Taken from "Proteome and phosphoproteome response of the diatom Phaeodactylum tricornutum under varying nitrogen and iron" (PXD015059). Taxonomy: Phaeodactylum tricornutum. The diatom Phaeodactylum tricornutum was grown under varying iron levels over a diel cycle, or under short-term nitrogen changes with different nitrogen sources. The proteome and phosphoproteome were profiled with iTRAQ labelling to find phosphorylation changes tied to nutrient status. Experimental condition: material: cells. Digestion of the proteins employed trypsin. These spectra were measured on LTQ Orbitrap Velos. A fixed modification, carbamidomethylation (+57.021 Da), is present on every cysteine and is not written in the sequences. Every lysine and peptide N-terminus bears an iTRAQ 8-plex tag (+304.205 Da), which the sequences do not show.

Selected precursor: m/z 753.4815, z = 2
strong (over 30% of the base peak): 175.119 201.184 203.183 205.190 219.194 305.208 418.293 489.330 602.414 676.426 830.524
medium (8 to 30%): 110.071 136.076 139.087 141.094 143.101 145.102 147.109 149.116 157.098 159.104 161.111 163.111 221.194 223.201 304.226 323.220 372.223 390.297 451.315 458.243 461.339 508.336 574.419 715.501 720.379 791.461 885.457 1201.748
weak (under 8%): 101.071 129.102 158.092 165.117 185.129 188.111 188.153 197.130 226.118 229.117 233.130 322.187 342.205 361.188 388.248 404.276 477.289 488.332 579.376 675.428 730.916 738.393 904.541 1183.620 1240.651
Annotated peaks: 451.315 [y1]; 508.336 [y2]; 579.376 [y3]; 676.426 [y4]; 791.461 [y5]; 904.541 [y6]; 418.293 [b1]; 489.330 [b2]; 602.414 [b3]; 715.501 [b4]; 830.524 [b5]; 390.297 [a1]; 461.339 [a2]; 574.419 [a3]; 185.129 [int(AI)]; 226.118 [int(PAG)]; 229.117 [int(LD)]; 305.208 [whole tag]
Potential peptides:
* LAILDPAGK (confidence 99%)
Chemical formula: C55[13C]14H120N16[15N]2O18
Calculated mass: 1504.9438 Da
Cleavages seen: 8 of 8
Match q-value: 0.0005
Neutral mass: 1504.948 Da
Order taken from the database: none